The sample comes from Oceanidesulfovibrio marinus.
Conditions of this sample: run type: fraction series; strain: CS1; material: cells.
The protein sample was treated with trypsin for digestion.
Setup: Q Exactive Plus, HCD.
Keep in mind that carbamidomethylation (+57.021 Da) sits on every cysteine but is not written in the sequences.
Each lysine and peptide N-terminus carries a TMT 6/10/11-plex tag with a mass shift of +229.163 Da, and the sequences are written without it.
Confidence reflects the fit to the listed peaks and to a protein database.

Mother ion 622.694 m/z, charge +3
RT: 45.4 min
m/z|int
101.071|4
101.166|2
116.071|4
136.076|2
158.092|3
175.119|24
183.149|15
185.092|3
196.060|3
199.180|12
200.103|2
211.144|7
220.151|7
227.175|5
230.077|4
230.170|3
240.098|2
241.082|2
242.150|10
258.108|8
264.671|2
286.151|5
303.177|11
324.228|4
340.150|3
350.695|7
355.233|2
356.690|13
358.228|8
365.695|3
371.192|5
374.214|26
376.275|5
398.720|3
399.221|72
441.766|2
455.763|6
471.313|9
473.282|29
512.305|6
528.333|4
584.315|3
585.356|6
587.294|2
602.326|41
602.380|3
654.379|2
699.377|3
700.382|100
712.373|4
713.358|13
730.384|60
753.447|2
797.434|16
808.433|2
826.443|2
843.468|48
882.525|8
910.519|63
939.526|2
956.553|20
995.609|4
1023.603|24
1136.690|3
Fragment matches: 175.119 -> y1 +R; 303.177 -> y2 +Q; 374.214 -> y3 +A; 473.282 -> y4 +V; 602.326 -> y5 +E; 730.384 -> y6 +Q; 365.695 -> y6 2+; 843.468 -> y7 +I; 956.553 -> y8 +L; 358.228 -> b1 +Q; 471.313 -> b2 +L; 528.333 -> b3 +G; 585.356 -> b4 +G; 700.382 -> b5 +D; 797.434 -> b6 +P; 910.519 -> b7 +L; 1023.603 -> b8 +L; 1136.690 -> b9 +I; 158.092 -> y1-NH3; 286.151 -> y2-NH3; 584.315 -> y5-H2O; 712.373 -> y6-H2O; 713.358 -> y6-NH3; 356.690 -> y6-H2O 2+; 826.443 -> y7-NH3; 939.526 -> y8-NH3; 882.525 -> a7; 995.609 -> a8; 183.149 -> internal-PL-CO; 199.180 -> internal-LL-CO; 200.103 -> internal-AQ; 211.144 -> internal-PL; 227.175 -> internal-LL; 230.077 -> internal-GGD; 240.098 -> internal-QE-H2O; 242.150 -> internal-IQ; 258.108 -> internal-QE; 324.228 -> internal-PLL; 355.233 -> internal-LIQ; 371.192 -> internal-IQE; 101.071 -> imm Q; 230.170 -> whole tag
Assignment: QLGGDPLLIQEVAQR (very strong, 99%)
Chemical formula: C79[13C]4H141N22[15N]O25; Matched intensity: 82%; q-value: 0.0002; Residues the ladder does not order: none